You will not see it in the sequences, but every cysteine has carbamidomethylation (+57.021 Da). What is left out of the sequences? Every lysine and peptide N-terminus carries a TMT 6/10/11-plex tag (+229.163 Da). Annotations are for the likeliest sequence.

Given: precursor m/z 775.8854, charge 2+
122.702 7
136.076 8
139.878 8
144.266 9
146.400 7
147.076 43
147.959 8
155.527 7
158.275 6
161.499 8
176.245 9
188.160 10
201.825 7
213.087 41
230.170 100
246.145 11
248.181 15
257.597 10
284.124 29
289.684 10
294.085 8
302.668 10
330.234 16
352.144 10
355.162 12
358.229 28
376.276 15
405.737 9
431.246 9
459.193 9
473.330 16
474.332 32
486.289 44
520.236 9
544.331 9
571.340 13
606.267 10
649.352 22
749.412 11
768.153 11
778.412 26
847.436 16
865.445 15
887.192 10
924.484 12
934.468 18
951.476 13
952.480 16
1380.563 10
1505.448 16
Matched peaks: 147.08 y1 +Q | 246.15 y2 +V | 358.23 b1 +Q | 486.29 b2 +Q | 649.35 b3 +Y | 951.48 b6 +QSS | 330.23 a1 | 284.12 internal PDA | 355.16 internal PDAA | 136.08 immonium Y | 230.17 tag ion
Proposed peptide: QQYQSSPDAAVQ
Match probability: 98%
Modifications: only the fixed ones
Formula: C63[13C]4H104N17[15N]O24
Calculated monoisotopic mass: 1549.7575 Da
Mass error: -0.8 ppm
Cleavages seen: 6 of 11
Taxon: Rattus norvegicus
Observed mass: 1549.756 Da
Order not fixed by the main ion series: Q4-S6, P7-A10

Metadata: Material from Rattus norvegicus was analysed. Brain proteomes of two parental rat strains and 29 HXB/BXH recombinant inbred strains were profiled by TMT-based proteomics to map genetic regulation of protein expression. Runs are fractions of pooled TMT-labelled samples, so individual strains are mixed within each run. Sample details: material: whole brain. Cleaved with trypsin. For these measurements the instrument was Orbitrap Fusion and fragmentation was done by HCD.